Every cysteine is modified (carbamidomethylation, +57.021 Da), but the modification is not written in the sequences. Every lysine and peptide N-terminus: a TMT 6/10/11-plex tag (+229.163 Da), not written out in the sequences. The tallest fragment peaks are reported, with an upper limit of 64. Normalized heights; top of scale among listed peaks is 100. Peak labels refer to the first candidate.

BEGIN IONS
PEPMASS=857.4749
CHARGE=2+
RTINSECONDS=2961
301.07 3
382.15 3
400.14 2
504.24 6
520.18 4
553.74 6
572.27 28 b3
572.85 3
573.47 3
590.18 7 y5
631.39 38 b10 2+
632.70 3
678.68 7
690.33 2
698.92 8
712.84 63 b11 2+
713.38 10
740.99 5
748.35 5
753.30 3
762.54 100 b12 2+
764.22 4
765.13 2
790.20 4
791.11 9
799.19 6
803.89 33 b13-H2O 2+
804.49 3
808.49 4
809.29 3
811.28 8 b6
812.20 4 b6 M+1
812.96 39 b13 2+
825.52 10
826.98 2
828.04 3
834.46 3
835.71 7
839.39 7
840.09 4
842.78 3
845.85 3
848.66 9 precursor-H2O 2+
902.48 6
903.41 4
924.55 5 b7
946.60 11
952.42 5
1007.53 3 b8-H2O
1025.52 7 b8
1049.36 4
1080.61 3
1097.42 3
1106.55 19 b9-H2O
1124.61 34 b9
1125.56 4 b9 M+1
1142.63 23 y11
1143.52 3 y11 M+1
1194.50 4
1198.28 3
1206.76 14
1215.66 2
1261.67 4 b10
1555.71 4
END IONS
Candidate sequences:
1) QVDPAALTVHYVTA	0.99
Mods: only the fixed ones; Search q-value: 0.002; Observed mass: 1712.935 Da; Residues whose order the peaks leave open: Q1-D3, P4-A6

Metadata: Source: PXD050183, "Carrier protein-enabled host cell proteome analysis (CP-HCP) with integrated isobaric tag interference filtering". Species of origin: Escherichia coli. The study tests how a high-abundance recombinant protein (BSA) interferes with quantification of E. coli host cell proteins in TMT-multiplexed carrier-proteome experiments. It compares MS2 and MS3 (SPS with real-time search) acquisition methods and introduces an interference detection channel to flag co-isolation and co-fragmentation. The proteins underwent trypsin digestion. Acquired on Orbitrap Fusion with CID. Fragment tolerance: 0.5 m/z.